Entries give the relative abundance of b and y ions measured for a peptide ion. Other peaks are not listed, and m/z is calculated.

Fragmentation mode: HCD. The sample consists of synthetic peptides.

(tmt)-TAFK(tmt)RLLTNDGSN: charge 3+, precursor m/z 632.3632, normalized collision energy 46
133.06 (100) [y1]
220.09 (19) [y2]
277.11 (1) [y3]
331.22 (24) [b1]
402.26 (37) [b2]
453.79 (27) [b4²⁺]
531.84 (6) [b5²⁺]
549.32 (13) [b3]
588.39 (5) [b6²⁺]
752.47 (6) [b9²⁺]
809.99 (9) [b10²⁺]
838.50 (3) [b11²⁺]

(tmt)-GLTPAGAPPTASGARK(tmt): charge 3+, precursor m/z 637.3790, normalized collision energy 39
266.69 (1) [y2²⁺]
287.19 (64) [b1]
330.72 (2) [y4²⁺]
374.24 (2) [y5²⁺]
376.28 (40) [y1]
400.28 (74) [b2]
501.32 (100) [b3]
508.81 (20) [y8²⁺]
532.38 (2) [y2]
557.33 (42) [y9²⁺]
592.85 (2) [y10²⁺]
603.41 (1) [y3]
621.36 (5) [y11²⁺]
656.88 (3) [y12²⁺]
660.44 (3) [y4]
669.41 (20) [b5]
705.41 (10) [y13²⁺]
726.43 (59) [b6]
747.47 (6) [y5]
755.93 (3) [y14²⁺]
797.47 (30) [b7]
818.50 (7) [y6]
919.55 (7) [y7]
1016.60 (30) [y8]
1113.66 (35) [y9]
1184.69 (3) [y10]
1241.72 (6) [y11]
1312.75 (5) [y12]
1409.81 (10) [y13]

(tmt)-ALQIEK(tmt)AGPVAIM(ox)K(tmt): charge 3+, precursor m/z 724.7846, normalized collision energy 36
301.21 (56) [b1]
376.28 (44) [y1]
414.29 (44) [b2]
523.31 (11) [y2]
542.35 (44) [b3]
571.37 (67) [b6²⁺]
606.89 (78) [b7²⁺]
635.40 (100) [b8²⁺]
636.40 (11) [y3]
655.43 (33) [b4]
683.93 (11) [b9²⁺]
694.94 (11) [y9²⁺]
707.43 (11) [y4]
733.46 (78) [b10²⁺]
768.98 (100) [b11²⁺]
784.48 (56) [b5]
825.52 (44) [b12²⁺]
903.55 (11) [y6]
936.57 (11) [y13²⁺]
960.57 (22) [y7]
1031.61 (11) [y8]
1269.79 (11) [b8]

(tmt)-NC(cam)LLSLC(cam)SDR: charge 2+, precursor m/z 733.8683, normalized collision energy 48
175.12 (100) [y1]
290.15 (8) [y2]
344.21 (45) [b1]
377.18 (8) [y3]
504.24 (74) [b2]
537.21 (7) [y4]
617.33 (44) [b3]
650.29 (4) [y5]
730.41 (19) [b4]
737.32 (5) [y6]
817.44 (12) [b5]
850.41 (4) [y7]
963.49 (2) [y8]

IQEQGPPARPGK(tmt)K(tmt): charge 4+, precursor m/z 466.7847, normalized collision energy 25
242.15 (13) [b2]
371.19 (2) [b3]
436.96 (6) [y8³⁺]
444.31 (2) [y4²⁺]
455.96 (18) [y9³⁺]
498.65 (20) [y10³⁺]
541.66 (100) [y11³⁺]
584.35 (28) [y12³⁺]
654.93 (1) [y8²⁺]
683.44 (3) [y9²⁺]

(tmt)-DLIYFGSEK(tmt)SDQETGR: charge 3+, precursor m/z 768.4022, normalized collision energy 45
175.12 (21) [y1]
232.14 (6) [y2]
333.19 (19) [y3]
345.20 (100) [b1]
458.28 (61) [b2]
462.23 (3) [y4]
571.37 (41) [b3]
590.29 (33) [y5]
705.32 (3) [y6]
734.43 (16) [b4]
785.39 (1) [y12²⁺]
792.35 (4) [y7]
857.46 (2) [b11²⁺]
866.92 (1) [y13²⁺]
881.50 (3) [b5]
938.52 (2) [b6]
1025.55 (1) [b7]
1154.59 (1) [b8]
1422.70 (2) [y11]
1569.77 (1) [y12]

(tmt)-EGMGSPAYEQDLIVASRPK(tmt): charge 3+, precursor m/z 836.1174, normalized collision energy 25
359.21 (27) [b1]
376.28 (14) [y1]
394.25 (5) [y5²⁺]
416.23 (5) [b2]
443.79 (9) [y6²⁺]
473.33 (50) [y2]
500.33 (9) [y7²⁺]
547.27 (18) [b3]
556.87 (100) [y8²⁺]
604.30 (9) [b4]
678.41 (27) [y10²⁺]
691.33 (59) [b5]
716.46 (14) [y4]
742.94 (14) [y11²⁺]
787.50 (32) [y5]
859.42 (36) [b7]
886.57 (45) [y6]
908.51 (59) [y14²⁺]
952.03 (9) [y15²⁺]
980.54 (23) [y16²⁺]
999.65 (27) [y7]
1017.51 (41) [b17²⁺]
1022.48 (23) [b8]
1074.57 (32) [y18²⁺]
1112.74 (9) [y8]
1151.52 (23) [b9]
1227.76 (9) [y9]
1394.61 (27) [b11]

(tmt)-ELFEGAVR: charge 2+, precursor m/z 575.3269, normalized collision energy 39
175.12 (100) [y1]
274.19 (7) [y2]
345.22 (3) [y3]
359.21 (62) [b1]
402.25 (58) [y4]
472.30 (55) [b2]
531.29 (10) [y5]
619.37 (48) [b3]
678.36 (16) [y6]
748.41 (34) [b4]
791.44 (36) [y7]
805.43 (85) [b5]
876.47 (39) [b6]

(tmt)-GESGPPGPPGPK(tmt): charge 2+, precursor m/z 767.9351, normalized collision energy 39
287.19 (19) [b1]
376.28 (13) [y1]
391.24 (2) [y6²⁺]
416.23 (57) [b2]
439.77 (9) [y7²⁺]
473.33 (61) [y2]
488.29 (55) [y8²⁺]
503.27 (50) [b3]
516.81 (3) [y9²⁺]
530.35 (38) [y3]
560.29 (100) [b4]
627.40 (64) [y4]
657.34 (46) [b5]
724.46 (76) [y5]
754.39 (6) [b6]
781.48 (32) [y6]
811.41 (72) [b7]
878.53 (32) [y7]
908.47 (8) [b8]
975.58 (22) [y8]
1005.52 (1) [b9]
1032.60 (10) [y9]
1062.54 (9) [b10]
1119.64 (6) [y10]

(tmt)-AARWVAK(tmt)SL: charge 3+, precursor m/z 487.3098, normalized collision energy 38
132.10 (13) [y1]
219.13 (13) [y2]
264.68 (60) [b3²⁺]
301.21 (13) [b1]
357.72 (9) [b4²⁺]
372.24 (14) [b2]
407.25 (8) [b5²⁺]
442.77 (7) [b6²⁺]
528.35 (11) [b3]
544.84 (6) [y7²⁺]
576.39 (42) [y3]
580.36 (8) [y8²⁺]
647.43 (100) [y4]
714.42 (4) [b4]
746.50 (29) [y5]
884.53 (9) [b6]
932.58 (19) [y6]

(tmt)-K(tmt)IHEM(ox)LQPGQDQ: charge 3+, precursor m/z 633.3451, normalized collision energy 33
147.08 (13) [y1]
262.10 (17) [y2]
390.16 (1) [y3]
419.29 (4) [b3²⁺]
483.81 (7) [b4²⁺]
544.24 (24) [y5]
557.33 (14) [b5²⁺]
587.43 (2) [b1]
613.87 (23) [b6²⁺]
677.90 (100) [b7²⁺]
700.51 (1) [b2]
754.94 (8) [b9²⁺]
818.97 (7) [b10²⁺]
876.48 (6) [b11²⁺]
1354.79 (1) [b7]

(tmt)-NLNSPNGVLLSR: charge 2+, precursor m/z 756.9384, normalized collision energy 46
175.12 (55) [y1]
262.15 (15) [y2]
344.21 (100) [b1]
375.24 (9) [y3]
457.30 (34) [b2]
488.32 (8) [y4]
571.34 (52) [b3]
587.39 (3) [y5]
644.41 (9) [y6]
658.37 (49) [b4]
758.45 (3) [y7]
855.50 (13) [y8]
869.47 (12) [b6]
926.49 (25) [b7]
942.54 (5) [y9]
1025.56 (4) [b8]
1056.58 (4) [y10]